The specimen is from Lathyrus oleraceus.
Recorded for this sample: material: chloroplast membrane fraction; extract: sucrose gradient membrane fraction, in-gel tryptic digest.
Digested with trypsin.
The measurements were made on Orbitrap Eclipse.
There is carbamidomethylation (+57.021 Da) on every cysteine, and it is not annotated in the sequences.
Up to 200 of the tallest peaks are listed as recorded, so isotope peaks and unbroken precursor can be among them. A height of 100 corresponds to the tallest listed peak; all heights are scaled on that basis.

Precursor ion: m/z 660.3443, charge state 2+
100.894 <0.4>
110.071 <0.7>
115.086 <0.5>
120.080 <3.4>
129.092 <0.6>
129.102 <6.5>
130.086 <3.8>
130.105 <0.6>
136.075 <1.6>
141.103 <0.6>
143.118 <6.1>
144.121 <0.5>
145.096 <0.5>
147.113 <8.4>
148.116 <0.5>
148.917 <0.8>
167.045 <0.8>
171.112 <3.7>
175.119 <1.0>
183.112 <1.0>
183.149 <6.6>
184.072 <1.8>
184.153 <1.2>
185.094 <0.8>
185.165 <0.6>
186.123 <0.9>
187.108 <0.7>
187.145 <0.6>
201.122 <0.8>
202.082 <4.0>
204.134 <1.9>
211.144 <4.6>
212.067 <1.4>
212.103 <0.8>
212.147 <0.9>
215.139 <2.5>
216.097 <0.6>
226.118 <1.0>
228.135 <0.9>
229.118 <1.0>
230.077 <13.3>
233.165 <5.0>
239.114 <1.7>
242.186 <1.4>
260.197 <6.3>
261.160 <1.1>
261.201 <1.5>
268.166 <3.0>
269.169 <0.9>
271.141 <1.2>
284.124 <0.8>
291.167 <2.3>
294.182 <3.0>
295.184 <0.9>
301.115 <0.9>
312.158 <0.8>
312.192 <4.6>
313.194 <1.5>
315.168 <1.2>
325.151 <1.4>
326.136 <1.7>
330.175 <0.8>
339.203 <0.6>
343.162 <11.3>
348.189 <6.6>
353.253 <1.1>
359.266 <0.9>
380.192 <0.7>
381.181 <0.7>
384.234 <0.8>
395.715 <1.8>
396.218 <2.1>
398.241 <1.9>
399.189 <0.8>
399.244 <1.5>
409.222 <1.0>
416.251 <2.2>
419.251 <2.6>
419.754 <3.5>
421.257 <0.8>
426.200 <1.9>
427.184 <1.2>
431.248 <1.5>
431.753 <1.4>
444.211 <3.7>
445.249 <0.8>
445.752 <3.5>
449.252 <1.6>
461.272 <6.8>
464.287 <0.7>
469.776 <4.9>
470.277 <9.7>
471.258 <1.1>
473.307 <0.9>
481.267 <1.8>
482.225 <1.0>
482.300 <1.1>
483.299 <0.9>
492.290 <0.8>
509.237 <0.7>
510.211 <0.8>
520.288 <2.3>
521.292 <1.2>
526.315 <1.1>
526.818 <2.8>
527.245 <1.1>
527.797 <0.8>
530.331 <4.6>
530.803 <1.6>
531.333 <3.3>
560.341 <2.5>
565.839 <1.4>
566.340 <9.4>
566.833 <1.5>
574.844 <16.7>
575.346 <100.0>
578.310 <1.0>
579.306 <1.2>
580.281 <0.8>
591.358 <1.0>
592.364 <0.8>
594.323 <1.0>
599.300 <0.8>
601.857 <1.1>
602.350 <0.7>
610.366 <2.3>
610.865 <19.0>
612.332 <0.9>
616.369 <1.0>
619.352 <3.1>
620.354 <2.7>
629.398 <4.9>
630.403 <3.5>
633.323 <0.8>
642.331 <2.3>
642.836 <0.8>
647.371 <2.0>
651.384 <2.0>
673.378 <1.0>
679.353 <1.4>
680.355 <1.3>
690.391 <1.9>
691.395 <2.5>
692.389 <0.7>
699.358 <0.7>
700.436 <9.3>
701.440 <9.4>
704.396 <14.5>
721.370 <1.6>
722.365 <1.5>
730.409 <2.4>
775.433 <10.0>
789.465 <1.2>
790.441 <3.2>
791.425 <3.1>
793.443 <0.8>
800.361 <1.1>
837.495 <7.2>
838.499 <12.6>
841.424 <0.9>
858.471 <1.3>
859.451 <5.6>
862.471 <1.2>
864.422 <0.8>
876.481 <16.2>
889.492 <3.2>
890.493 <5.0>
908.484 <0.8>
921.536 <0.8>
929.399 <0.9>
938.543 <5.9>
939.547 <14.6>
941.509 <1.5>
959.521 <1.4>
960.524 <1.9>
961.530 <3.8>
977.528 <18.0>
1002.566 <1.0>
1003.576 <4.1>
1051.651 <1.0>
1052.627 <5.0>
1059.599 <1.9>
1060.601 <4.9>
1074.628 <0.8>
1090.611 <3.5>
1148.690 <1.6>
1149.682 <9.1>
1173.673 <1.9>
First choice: NDLTTAGSVLGSGK, probability 0.99
Mods: none
Formula: C54H94N16O22
Calculated monoisotopic mass: 1318.6729 Da
Precursor error: +0.9 ppm
Protein match: Maintenance of Photosystem II under High light 2 C-terminal domain-containing protein (KIW84_041312, A0A9D4X9L1)
Species: Pisum sativum
Order not shown by the fragments: N1-D2
Ions assigned:
m/z 977.528: y11+
m/z 876.481: y10+
m/z 704.396: y8+
m/z 230.077: b2+
m/z 343.162: b3+
m/z 775.433: y9+
m/z 147.113: y1+
m/z 461.272: y5+
m/z 348.189: y4+
m/z 129.102: y1-H2O+
m/z 859.451: y10-NH3+
m/z 202.082: a2+
m/z 130.086: y1-NH3+
m/z 444.211: b4+
m/z 1090.611: y12+
m/z 560.341: y6+
m/z 291.167: y3+
m/z 647.371: y7+
m/z 204.134: y2+
m/z 426.200: b4-H2O+
m/z 326.136: b3-NH3+
m/z 959.521: y11-H2O+
m/z 212.067: b2-H2O+
m/z 325.151: b3-H2O+
m/z 858.471: y10-H2O+
m/z 427.184: b4-NH3+
m/z 315.168: a3+
m/z 527.245: b5-H2O+
m/z 594.323: y13-H2O++
m/z 186.123: y2-H2O+
m/z 330.175: y4-H2O+
m/z 187.108: y2-NH3+
m/z 130.105: y1-H2O+ isotope
m/z 216.097: int AGS
m/z 148.116: y1+ isotope
Likely co-fragmented peptide: VAPLTHAVGNVLK (2+, m/z 659.90): b2+ 171.112, y2+ 260.197, b3+ 268.166, y3+ 359.266, y4+ 473.307, b5+ 482.300, y5+ 530.331, y6+ 629.398, b7+ 690.391, y7+ 700.436, b8+ 789.465, y8+ 837.495, y9+ 938.543, b10+ 960.524, b11+ 1059.599